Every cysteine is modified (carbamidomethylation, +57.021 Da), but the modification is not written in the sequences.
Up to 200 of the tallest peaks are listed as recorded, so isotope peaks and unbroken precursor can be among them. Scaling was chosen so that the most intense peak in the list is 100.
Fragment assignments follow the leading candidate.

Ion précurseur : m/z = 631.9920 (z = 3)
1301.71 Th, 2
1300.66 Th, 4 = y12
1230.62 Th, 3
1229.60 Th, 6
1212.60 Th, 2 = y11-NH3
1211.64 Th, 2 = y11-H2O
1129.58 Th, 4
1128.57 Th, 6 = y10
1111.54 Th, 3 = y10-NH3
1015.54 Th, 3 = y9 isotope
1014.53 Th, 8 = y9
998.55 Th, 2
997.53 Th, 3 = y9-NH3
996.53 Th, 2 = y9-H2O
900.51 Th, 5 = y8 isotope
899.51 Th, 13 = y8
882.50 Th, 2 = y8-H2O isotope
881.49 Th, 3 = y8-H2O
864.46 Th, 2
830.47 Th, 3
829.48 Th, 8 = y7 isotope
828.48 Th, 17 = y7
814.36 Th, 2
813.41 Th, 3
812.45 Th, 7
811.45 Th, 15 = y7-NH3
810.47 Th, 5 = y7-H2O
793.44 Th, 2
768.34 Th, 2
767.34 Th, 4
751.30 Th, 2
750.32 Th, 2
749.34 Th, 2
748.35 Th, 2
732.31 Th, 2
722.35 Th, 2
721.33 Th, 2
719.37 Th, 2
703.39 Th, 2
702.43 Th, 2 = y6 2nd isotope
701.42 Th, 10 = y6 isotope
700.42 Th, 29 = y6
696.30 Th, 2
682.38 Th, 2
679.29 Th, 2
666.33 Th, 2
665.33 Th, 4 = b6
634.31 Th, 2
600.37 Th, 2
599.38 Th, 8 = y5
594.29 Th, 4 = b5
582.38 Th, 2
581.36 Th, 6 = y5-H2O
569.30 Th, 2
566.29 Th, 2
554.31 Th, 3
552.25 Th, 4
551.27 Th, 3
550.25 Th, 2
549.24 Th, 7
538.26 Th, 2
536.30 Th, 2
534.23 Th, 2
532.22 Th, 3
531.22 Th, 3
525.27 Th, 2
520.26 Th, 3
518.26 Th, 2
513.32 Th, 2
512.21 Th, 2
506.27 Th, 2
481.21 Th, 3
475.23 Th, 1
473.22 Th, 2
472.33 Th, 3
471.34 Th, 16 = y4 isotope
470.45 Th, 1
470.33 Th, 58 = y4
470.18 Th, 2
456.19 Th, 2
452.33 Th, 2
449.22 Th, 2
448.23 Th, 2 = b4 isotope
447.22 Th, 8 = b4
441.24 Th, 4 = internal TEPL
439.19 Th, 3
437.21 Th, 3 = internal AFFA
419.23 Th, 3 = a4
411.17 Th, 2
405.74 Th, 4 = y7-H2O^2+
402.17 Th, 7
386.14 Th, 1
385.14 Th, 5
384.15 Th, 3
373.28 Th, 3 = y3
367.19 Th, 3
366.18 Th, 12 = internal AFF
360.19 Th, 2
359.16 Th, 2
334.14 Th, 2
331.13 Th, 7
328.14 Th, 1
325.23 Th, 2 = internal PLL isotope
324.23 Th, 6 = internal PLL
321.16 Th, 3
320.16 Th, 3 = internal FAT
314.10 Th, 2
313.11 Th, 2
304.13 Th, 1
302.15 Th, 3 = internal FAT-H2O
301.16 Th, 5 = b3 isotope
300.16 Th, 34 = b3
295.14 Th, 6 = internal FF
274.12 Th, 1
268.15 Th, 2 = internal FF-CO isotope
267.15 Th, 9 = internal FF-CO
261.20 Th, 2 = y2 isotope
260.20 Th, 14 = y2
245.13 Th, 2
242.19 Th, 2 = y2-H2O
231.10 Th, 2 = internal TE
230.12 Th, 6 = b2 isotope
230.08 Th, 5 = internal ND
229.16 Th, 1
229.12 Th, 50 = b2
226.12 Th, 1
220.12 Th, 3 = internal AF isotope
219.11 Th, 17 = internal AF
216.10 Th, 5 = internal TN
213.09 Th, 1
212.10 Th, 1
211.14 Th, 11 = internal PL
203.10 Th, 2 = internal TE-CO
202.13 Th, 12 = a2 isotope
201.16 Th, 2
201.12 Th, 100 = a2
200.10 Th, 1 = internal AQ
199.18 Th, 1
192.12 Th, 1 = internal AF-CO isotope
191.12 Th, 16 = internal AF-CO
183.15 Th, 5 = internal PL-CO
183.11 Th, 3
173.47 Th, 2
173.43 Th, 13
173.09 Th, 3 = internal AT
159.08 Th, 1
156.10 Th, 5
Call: DIAFFATNDAQTEPLLK 0.85; or DIAFFATNDAQTEPLIK 0.15
Modifications: none; Precursor mass error: +1.1 ppm; Bond coverage: 14 of 16; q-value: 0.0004; Precursor neutral mass: 1892.954 Da; Stretches of unproven order: D1-I2, L16-K17

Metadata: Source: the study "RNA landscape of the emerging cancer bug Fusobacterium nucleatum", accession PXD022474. The biological source of the sample is Fusobacterium nucleatum subsp. nucleatum ATCC 23726. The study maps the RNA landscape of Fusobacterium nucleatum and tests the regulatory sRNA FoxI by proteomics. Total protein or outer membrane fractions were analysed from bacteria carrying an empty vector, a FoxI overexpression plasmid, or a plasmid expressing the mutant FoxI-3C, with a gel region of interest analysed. Conditions of this sample: strain: ATCC 23726. Enzymatic digestion was performed using trypsin. Spectra were recorded on Orbitrap Fusion using HCD fragmentation.